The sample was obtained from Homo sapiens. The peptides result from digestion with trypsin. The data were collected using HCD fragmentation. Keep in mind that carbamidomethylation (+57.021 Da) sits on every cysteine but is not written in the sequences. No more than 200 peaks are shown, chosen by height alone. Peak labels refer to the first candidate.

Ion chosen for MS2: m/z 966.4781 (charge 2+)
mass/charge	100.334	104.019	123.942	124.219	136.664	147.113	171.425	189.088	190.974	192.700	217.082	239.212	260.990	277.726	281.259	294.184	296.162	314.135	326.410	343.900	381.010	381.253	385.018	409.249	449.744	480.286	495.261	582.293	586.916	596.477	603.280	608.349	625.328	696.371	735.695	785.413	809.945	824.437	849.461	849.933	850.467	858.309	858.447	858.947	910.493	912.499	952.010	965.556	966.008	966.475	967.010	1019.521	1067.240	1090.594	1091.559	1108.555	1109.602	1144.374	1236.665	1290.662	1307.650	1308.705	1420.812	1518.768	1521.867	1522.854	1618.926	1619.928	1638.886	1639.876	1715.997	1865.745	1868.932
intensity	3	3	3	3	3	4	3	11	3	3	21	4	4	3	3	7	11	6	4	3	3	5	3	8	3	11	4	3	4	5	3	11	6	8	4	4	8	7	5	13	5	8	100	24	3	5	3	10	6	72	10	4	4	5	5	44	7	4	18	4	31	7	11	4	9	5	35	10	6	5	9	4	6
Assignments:
147.11 y1 +K
294.18 y2 +F
495.26 y4 +SN
582.29 y5 +S
1108.56 y9
1307.65 y11 +AQ
858.45 y15(2+)
217.08 b2 +SE
314.14 b3 +P
625.33 b6 +PTL
696.37 b7 +A
849.93 y15-17(2+)
189.09 a2
296.16 internal PPT
409.25 internal PPTL
480.29 internal PPTLA
858.95 y15(2+) M+1
What it could be:
1. SEPPTLAQPSRWSSNFK	high, 99%
PTMs: none
Calculated monoisotopic mass: 1930.9537 Da
Error: -6.2 ppm
Protein match: STE20-like serine/threonine-protein kinase (SLK, Q9H2G2)
Residues: 250-266
Species: Homo sapiens